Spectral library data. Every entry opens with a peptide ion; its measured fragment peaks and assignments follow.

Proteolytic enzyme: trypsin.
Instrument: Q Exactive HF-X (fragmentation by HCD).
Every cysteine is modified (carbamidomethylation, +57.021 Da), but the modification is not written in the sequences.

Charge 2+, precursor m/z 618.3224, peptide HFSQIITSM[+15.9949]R
101.073|16 imm(Q);102.057|6;110.073|64 imm(H);129.068|9;129.104|8
136.078|7;146.094|8;147.115|6;157.136|16;175.121|22 y1
185.131|8;185.167|5;186.090|10;197.132|5;211.123|5
213.090|7;215.142|18;239.117|11;240.101|28;257.145|47 a2
279.101|8;285.139|69 b2;297.124|11;314.150|16;324.149|6
326.177|5;332.678|9;350.139|8;385.094|20;408.157|7
425.184|28;462.237|5;510.252|8;516.742|6;556.227|6
559.331|6 y5-CH4SO;565.832|10;567.299|7;577.318|12;586.323|44 parent-CH4SO²⁺
587.830|29;601.276|12;609.318|11 parent-H2O²⁺;609.797|83;623.327|9 y5
633.349|8;658.328|6;664.350|100;672.416|6 y6-CH4SO;691.342|6
736.359|15;773.351|10;792.395|12;795.392|24;800.476|7 y7-CH4SO
864.476|5 y7;887.508|45 y8-CH4SO;922.429|10;923.436|10;951.506|29 y8
980.474|36;992.510|9;1034.584|17 y9-CH4SO;1098.574|13 y9
Chance of being right: 0.99

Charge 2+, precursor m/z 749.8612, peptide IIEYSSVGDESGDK
129.104|47 y1-H2O;130.088|3 y1-NH3;136.077|7 imm(Y);147.115|10 y1;169.099|3
175.121|4;197.131|3;199.183|100 a2;210.027|4;215.141|4 IE-CO internal
227.179|59 b2;242.190|6;243.137|13 IE internal;248.163|5;262.144|8 y2
265.121|6 EY-CO internal;273.131|7;284.127|5;287.154|4;293.118|3 EY internal
300.939|8;310.182|6;319.165|4 y3;331.128|3;356.170|3
356.223|30 b3;359.160|4 SVGD internal;362.138|5;374.179|4;376.188|9
387.190|4;406.202|12 y4;431.159|4;434.226|3;477.235|9
506.305|23;535.242|10 y5;571.287|5;619.814|3;620.306|4
628.323|10;628.823|41;650.271|5 y6;692.872|7;707.293|38 y7
731.355|10;732.347|10;740.875|22;741.368|37;806.365|15 y8
893.396|24 y9;942.458|3;973.512|4;980.429|41 y10;1071.532|5
1088.540|4;1143.495|37 y11;1159.570|4;1184.612|5;1254.530|11 y12-H2O
1255.597|7;1256.638|29;1272.542|55 y12;1385.603|4
Chance of being right: 0.99

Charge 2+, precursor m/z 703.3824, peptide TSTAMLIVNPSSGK
110.073|34;120.083|21;129.104|63 y1-H2O;130.088|28 y1-NH3;136.078|49
143.084|21;147.115|61 y1;161.094|15 a2;171.079|14 b2-H2O;173.094|17 TA internal
173.131|25;175.122|28;185.168|15;189.089|15 b2;197.131|13
201.126|18;215.142|16;227.105|13;254.116|16;272.128|39 b3-H2O
284.129|15;291.170|13 y3;299.140|12 NPS internal;304.137|13 TAM internal;310.180|37
311.179|14;316.173|13 AML internal;325.154|17;343.166|42 b4-H2O;361.177|21 b4
397.215|19;411.230|28;471.302|20;475.258|100 y5;492.218|16 b5
512.248|34;587.280|15;589.301|61 y6;611.312|20;668.370|22
670.305|15;680.334|22;682.378|14;685.376|15;688.372|85 y7
698.345|22;741.359|17;751.378|20;755.846|18;769.384|43
797.363|21;801.459|94 y8;806.370|43;840.422|39;862.915|15
863.412|18;906.434|29;914.544|79 y9;949.945|44;985.465|25
1020.975|13;1045.587|44 y10;1066.551|13;1116.621|15 y11
Chance of being right: 0.99

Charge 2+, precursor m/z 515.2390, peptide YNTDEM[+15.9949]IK
101.073|12;110.073|5;119.051|4;127.089|22;129.068|7
129.104|34 y1-H2O;130.088|7 y1-NH3;136.078|100 imm(Y);147.115|12 y1;155.084|14
175.122|10;199.075|4;201.127|5;204.137|4;209.107|6
216.101|8;216.966|4;225.101|4;226.122|4;233.095|16
240.102|6;250.122|4 a2;260.202|4 y2;261.091|8 b2-NH3;262.143|14
267.119|13;278.118|9 b2;300.953|5;340.136|7;361.213|5
386.214|10;394.216|4;395.202|4;407.239|4 y3;424.700|4 y7-H2O²⁺
456.301|9;457.253|13;472.284|5 y4-CH4SO;486.265|6;497.251|5
505.763|7;506.280|8;535.259|4;536.284|10 y4;572.286|14
587.312|4 y5-CH4SO;593.314|5;594.312|8;606.302|12;651.311|10 y5
685.373|5;688.362|14 y6-CH4SO;692.379|5;693.383|7;746.416|8
752.360|17 y6;785.378|5;786.418|9;802.403|8 y7-CH4SO;849.373|10 y7-NH3
857.446|4;866.405|9 y7;874.472|9;917.431|7
Chance of being right: 0.99